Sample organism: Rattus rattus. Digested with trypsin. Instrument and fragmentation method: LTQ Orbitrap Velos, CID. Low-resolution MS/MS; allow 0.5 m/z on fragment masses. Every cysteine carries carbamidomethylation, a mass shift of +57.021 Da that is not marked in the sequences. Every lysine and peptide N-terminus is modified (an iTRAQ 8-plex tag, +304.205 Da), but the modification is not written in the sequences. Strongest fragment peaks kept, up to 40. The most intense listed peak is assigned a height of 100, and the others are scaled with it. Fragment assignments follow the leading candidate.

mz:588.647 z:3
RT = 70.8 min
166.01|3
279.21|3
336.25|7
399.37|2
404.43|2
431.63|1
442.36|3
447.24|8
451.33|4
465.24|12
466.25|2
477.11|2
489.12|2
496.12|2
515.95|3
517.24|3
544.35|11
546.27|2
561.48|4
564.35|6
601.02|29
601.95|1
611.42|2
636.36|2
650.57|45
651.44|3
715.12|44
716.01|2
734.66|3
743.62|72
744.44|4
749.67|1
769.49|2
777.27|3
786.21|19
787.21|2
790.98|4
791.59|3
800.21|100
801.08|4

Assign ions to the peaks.
166.01 (y1); 279.21 (y2); 336.25 (y3); 404.43 (b1); 442.36 (b5++); 447.24 (y4-H2O); 465.24 (y4); 466.25 (y4 isotope); 515.95 (b6++); 544.35 (b7++); 564.35 (y5); 601.02 (b8++); 650.57 (b9++); 715.12 (b10++); 743.62 (b11++); 769.49 (b4); 790.98 (b12-H2O++); 800.21 (b12++)

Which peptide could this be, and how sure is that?
#1 VIHDNFGIVEGLM(ox) - near certain